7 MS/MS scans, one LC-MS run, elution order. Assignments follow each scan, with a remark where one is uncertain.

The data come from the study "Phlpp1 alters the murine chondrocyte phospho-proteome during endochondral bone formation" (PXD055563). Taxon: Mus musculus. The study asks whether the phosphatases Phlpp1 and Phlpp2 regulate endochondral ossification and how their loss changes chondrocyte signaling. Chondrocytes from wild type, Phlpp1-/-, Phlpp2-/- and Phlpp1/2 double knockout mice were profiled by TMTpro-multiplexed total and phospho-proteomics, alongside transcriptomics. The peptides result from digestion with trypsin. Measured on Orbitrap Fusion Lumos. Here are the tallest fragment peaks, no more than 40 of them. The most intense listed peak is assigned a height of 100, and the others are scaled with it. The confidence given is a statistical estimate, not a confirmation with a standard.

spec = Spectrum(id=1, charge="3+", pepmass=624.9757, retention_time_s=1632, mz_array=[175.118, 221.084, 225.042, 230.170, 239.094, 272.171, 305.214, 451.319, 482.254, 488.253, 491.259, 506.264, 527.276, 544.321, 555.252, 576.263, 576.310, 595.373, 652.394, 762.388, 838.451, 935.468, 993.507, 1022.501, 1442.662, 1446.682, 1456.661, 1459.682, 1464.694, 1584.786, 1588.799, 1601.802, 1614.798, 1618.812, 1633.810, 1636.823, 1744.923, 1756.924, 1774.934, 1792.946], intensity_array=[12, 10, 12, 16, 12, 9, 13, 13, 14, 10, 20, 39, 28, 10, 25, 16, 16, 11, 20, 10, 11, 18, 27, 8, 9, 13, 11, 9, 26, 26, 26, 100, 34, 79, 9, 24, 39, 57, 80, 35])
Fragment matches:
305.214  tag ion
451.319  y1
595.373  y3
652.394  y4
762.388  b4-NH3
935.468  b6-H2O
1022.501  b7-H2O
Peptide matches:
- (tmtpro)-RASC(cam)SSST(ph)GGSK(tmtpro) [unlikely, 25%]
- (tmtpro)-RASC(cam)SS(ph)STGGSK(tmtpro) [unlikely, 20%]
- (tmtpro)-RASC(cam)SSS(ph)TGGSK(tmtpro) [unlikely, 20%]
- (tmtpro)-RASC(cam)S(ph)SSTGGSK(tmtpro) [unlikely, 20%]
Organism: Mus musculus | Neutral mass: 1871.905 Da

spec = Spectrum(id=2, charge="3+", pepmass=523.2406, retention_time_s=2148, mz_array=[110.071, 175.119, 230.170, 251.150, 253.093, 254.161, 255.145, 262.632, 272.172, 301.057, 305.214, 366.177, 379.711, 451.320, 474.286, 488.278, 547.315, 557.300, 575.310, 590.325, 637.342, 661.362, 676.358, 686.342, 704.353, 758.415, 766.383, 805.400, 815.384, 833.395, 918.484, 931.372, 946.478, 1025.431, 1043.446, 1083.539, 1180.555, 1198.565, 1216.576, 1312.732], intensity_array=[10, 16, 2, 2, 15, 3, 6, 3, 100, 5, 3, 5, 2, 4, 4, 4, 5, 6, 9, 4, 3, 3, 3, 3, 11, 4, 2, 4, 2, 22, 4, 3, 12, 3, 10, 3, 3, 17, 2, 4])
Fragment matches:
110.071  imm. H
175.119  y1
251.150  internal LH
253.093  internal HD
254.161  y2-H2O
255.145  y2-NH3
262.632  y4^2+
272.172  y2
305.214  tag ion
366.177  internal LHD
488.278  b3-H3PO4
575.310  b4-H3PO4
637.342  y5
704.353  b5-H3PO4
766.383  y6
833.395  b6-H3PO4
931.372  b6
946.478  b7-H3PO4
1083.539  b8-H3PO4
1198.565  b9-H3PO4
Peptide matches:
- (tmtpro)-GGS(ph)SEELHDPR [likely, 80%]
- (tmtpro)-GGSS(ph)EELHDPR [unlikely, 20%]
Organism: Mus musculus | Neutral mass: 1566.700 Da

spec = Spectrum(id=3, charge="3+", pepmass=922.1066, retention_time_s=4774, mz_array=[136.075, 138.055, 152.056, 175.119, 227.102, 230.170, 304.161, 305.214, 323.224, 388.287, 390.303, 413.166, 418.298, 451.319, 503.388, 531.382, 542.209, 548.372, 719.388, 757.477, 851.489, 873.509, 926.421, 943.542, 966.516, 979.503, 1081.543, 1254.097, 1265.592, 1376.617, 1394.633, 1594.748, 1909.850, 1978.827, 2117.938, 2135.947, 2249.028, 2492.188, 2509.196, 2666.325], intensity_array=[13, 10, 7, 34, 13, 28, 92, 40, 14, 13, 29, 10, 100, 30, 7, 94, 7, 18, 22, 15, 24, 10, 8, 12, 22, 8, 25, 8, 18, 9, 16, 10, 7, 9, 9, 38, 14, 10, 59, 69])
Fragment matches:
175.119  y1
227.102  internal PE
304.161  y2
305.214  tag ion
390.303  a1
413.166  internal PEGE
418.298  b1
503.388  a2
531.382  b2
542.209  internal PEGEE
757.477  b4
851.489  y4
943.542  b6
966.516  y5
1081.543  y6
1265.592  y8-H3PO4
1394.633  y9-H3PO4
1594.748  y11-H3PO4
1909.850  y14-H3PO4
2135.947  y16-H3PO4
2249.028  y17-H3PO4
Peptide matches:
- (tmtpro)-LLPEGEETVES(ph)DDDK(tmtpro)DER [probable, 95%]
Formula: C100[13C]14H185N24[15N]4O48P | Theoretical neutral mass: 2763.2985 Da | Error: -0.2 ppm | Cleavages seen: 9 of 17 | Organism: Mus musculus | Neutral mass: 2763.298 Da | Residues whose order the peaks leave open: P3-E4, G5-E6, E7-D12, K15-D16

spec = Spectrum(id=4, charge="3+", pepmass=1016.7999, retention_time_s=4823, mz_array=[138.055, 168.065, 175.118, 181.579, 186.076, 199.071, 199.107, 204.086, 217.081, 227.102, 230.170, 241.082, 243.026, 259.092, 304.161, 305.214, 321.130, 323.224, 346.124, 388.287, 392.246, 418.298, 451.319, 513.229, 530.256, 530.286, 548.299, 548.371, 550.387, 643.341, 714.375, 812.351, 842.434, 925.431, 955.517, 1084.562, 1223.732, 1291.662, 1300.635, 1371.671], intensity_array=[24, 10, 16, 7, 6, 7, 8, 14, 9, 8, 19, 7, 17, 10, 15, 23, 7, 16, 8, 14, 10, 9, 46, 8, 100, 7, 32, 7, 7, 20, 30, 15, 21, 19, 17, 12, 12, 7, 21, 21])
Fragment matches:
175.118  y1
199.071  internal DT-H2O
199.107  internal PE-CO
217.081  internal DT
227.102  internal PE
241.082  internal EE-H2O
259.092  internal EE
304.161  y2
305.214  tag ion
346.124  internal SEE
392.246  b1
513.229  y4-NH3
530.256  y4
548.299  b3-H3PO4
643.341  y5
714.375  y6
812.351  b5-H2O
842.434  y7
925.431  b6-H2O
955.517  y8
1084.562  y9
1300.635  y11
1371.671  y12
Peptide matches:
- (tmtpro)-SSS(ph)PSIDTTSDSQASEEIQALPEER [likely, 80%]
- (tmtpro)-SS(ph)SPSIDTTSDSQASEEIQALPEER [unlikely, 20%]
Organism: Mus musculus | Neutral mass: 3047.378 Da

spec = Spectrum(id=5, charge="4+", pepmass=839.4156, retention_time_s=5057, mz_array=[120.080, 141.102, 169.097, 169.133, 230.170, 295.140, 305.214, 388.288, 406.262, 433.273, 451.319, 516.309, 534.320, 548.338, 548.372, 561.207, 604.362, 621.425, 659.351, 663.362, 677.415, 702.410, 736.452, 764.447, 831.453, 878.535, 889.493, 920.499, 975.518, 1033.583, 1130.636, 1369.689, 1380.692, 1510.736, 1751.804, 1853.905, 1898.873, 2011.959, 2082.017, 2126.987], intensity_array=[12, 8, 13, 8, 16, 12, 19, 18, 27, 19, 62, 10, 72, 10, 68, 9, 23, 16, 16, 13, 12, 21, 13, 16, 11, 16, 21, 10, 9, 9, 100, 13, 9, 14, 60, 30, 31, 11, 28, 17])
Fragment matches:
305.214  tag ion
406.262  b1
451.319  y1
548.372  y2
677.415  b4
736.452  a5
764.447  b5
920.499  b7-H3PO4
Peptide matches:
- (tmtpro)-TASISSS(ph)PSEGTPAVGSYGC(cam)TPQSLPK(tmtpro) [unlikely, 30%]
- (tmtpro)-TASISS(ph)SPSEGTPAVGSYGC(cam)TPQSLPK(tmtpro) [unlikely, 15%]
- (tmtpro)-TASISSSPSEGTPAVGSY(ph)GC(cam)TPQSLPK(tmtpro) [unlikely, 5%]
- other [possible, 50%]
Neutral mass: 3353.633 Da

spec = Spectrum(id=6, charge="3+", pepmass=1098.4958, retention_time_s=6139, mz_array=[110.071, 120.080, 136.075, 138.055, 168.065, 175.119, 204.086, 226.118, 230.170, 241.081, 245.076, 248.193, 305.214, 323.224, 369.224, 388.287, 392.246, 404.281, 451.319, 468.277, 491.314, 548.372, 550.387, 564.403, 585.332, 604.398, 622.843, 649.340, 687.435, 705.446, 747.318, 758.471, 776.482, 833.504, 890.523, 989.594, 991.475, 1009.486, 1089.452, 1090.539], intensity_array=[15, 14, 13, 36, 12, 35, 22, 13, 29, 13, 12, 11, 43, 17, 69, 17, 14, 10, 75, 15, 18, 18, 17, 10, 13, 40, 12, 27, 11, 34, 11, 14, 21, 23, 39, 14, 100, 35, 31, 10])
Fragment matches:
136.075  imm. Y
175.119  y1
245.076  internal DE
305.214  tag ion
369.224  y3
392.246  b1
491.314  b2
604.398  b3
649.340  y6-H3PO4
687.435  b4-H2O
705.446  b4
747.318  y6
758.471  b5-H2O
776.482  b5
833.504  b6
890.523  b7
989.594  b8
991.475  y9-H3PO4
1089.452  y9
1090.539  y10-H3PO4
Peptide matches:
- (tmtpro)-SVLTAGGVS(ph)GEELDENYVPMNPNS(ph)PPR [probable, 95%]
Formula: C128[13C]7H216N34[15N]2O53P2S | Theoretical neutral mass: 3292.4685 Da | Error: -0.9 ppm | Cleavages seen: 12 of 26 | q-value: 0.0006 | Organism: Mus musculus | Neutral mass: 3292.466 Da | Residues whose order the peaks leave open: S9-V18, P19-N21, P22-S24

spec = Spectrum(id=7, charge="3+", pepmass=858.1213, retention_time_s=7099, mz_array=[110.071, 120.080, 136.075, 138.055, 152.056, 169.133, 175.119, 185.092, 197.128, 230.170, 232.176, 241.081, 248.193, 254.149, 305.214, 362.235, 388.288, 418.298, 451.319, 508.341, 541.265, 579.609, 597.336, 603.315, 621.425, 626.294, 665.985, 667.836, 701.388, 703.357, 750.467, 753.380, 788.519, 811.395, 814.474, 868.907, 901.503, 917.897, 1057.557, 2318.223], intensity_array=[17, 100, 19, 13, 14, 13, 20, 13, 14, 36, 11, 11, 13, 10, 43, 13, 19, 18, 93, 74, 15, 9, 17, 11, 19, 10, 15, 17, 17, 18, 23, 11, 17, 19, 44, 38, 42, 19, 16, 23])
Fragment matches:
305.214  tag ion
362.235  b1
451.319  y1
508.341  y2
621.425  y3
701.388  b6
750.467  y4
814.474  b7
901.503  b8
Peptide matches:
- (tmtpro)-GPGAGGLSSS(ph)PSEILQELGK(tmtpro) [likely, 70%]
- (tmtpro)-GPGAGGLSS(ph)SPSEILQELGK(tmtpro) [unlikely, 10%]
- (tmtpro)-GPGAGGLSSSPS(ph)EILQELGK(tmtpro) [unlikely, 5%]
Organism: Mus musculus | Neutral mass: 2571.342 Da